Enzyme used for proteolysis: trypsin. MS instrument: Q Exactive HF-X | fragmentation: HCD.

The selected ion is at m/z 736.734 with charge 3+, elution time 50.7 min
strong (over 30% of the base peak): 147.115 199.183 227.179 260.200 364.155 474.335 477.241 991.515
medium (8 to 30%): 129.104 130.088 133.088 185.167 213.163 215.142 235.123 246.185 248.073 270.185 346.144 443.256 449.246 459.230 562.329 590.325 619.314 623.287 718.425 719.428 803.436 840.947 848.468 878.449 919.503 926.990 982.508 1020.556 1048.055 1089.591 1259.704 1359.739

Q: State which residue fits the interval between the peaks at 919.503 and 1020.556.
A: The separation is 101.053, consistent with threonine (T) at residue mass 101.048.

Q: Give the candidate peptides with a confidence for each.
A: ILETAPHSPELTAENLTMIK
Estimated probability: 99%

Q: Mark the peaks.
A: 129.104 -> y1-H2O; 130.088 -> y1-NH3; 147.115 -> y1; 199.183 -> a2; 215.142 -> int. LT; 227.179 -> b2; 235.123 -> int. PH; 260.200 -> y2; 719.428 -> y6; 840.947 -> y15^2; 848.468 -> y7; 919.503 -> y8; 926.990 -> y17^2; 982.508 -> y18-H2O^2; 991.515 -> y18^2; 1020.556 -> y9; 1048.055 -> y19^2; 1359.739 -> y12

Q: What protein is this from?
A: Insulinase family protein (MX635_06800, A0AAW8RB65, Carnobacterium divergens), residues 342 to 361 (shared; other genes: 1).

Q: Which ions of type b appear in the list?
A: b2.

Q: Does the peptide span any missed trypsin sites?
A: None present.